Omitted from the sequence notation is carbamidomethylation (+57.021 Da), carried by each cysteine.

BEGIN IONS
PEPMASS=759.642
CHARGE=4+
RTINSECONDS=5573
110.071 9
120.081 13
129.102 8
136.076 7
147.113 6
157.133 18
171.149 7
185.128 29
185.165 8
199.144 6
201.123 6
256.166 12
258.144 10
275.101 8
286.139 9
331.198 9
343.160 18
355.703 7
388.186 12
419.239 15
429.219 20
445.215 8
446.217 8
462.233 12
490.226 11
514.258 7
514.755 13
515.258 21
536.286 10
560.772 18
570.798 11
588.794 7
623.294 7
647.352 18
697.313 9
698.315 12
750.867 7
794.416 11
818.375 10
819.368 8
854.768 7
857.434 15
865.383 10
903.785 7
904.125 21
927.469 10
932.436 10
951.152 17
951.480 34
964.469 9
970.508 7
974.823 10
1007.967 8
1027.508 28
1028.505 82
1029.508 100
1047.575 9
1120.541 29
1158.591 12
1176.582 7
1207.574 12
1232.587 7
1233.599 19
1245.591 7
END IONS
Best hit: IAAAFGNCHGLYAGDIALRPEILAEHQK (high, 90%)
Modifications: only the fixed ones
Share of listed intensity explained: 25%
Bond coverage: 7 of 27
Observed mass: 3034.539 Da
Matched peaks:
  147.113 y1
  1047.575 y19^2+
  854.768 y23^3+
  903.785 y24^3+
  927.469 y25^3+
  951.152 y26^3+
  974.823 y27^3+
  185.128 b2
  256.166 b3
  129.102 y1-18
  258.144 y2-17
  157.133 a2
  110.071 imm. H
  120.081 imm. F
  136.076 imm. Y
  904.125 y24^3+ 13C
  951.480 y26^3+ 13C

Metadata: Protein digestion was performed with trypsin. Fragmentation method: HCD.